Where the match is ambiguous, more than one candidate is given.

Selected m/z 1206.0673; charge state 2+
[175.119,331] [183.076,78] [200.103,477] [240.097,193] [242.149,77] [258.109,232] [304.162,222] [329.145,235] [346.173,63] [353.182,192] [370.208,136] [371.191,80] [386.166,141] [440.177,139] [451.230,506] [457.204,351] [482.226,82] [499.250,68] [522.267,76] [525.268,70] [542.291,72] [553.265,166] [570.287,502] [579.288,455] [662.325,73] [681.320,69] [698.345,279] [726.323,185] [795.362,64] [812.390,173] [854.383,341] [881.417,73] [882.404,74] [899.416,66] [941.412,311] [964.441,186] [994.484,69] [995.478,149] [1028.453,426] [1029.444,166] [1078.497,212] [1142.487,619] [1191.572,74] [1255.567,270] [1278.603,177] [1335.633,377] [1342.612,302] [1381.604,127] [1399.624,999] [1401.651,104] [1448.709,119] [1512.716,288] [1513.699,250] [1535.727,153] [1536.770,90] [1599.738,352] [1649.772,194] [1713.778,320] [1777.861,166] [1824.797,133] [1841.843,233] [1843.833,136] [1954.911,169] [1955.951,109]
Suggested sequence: AQEQLQNSLGSLNSSGAM[Oxidation]GAFER
Confidence: almost certain, 99%
Molecular formula: C98H159N31O38S
Bonds covered: 20 of 22
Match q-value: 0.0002
Assignments:
175.12,y(1)
183.08,b(2)-NH3
200.10,b(2)
240.10,int(QE-H2O)
242.15,int(QL)
258.11,int(QE)
304.16,y(2)
329.15,b(3)
353.18,int(EQL-H2O)
370.21,int(QLQ)
371.19,int(EQL)
386.17,int(QEQ)
440.18,b(4)-NH3
451.23,y(3)
457.20,b(4)
499.25,int(QEQL)
522.27,y(4)
542.29,a(5)
553.27,b(5)-NH3
570.29,b(5)
579.29,y(5)
662.33,y(6)-CH4SO
681.32,b(6)-NH3
698.35,b(6)
726.32,y(6)
795.36,b(7)-NH3
812.39,b(7)
854.38,y(8)
881.42,b(8)-H2O
882.40,b(8)-NH3
899.42,b(8)
941.41,y(9)
964.44,y(10)-CH4SO
994.48,b(9)-H2O
995.48,b(9)-NH3
1028.45,y(10)
1078.50,y(11)-CH4SO
1142.49,y(11)
1191.57,y(12)-CH4SO
1255.57,y(12)
1278.60,y(13)-CH4SO
1335.63,y(14)-CH4SO
1342.61,y(13)
1381.60,y(14)-H2O
1399.62,y(14)
1448.71,y(15)-CH4SO
1512.72,y(15)
1599.74,y(16)
1713.78,y(17)
1824.80,y(18)-NH3
1841.84,y(18)
1954.91,y(19)

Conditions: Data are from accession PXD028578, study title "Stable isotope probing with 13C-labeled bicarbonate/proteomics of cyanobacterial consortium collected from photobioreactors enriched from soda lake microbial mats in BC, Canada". Sample source (organism): Phormidium sp. OSCR. Sample conditions: material: cell pellet; treatment: 13C-bicarbonate (2% 13C); setting: stirred photobioreactor, 16:8 h light:dark. Protease for the digest: trypsin. The instrument in this experiment was Q Exactive; ions were fragmented by HCD.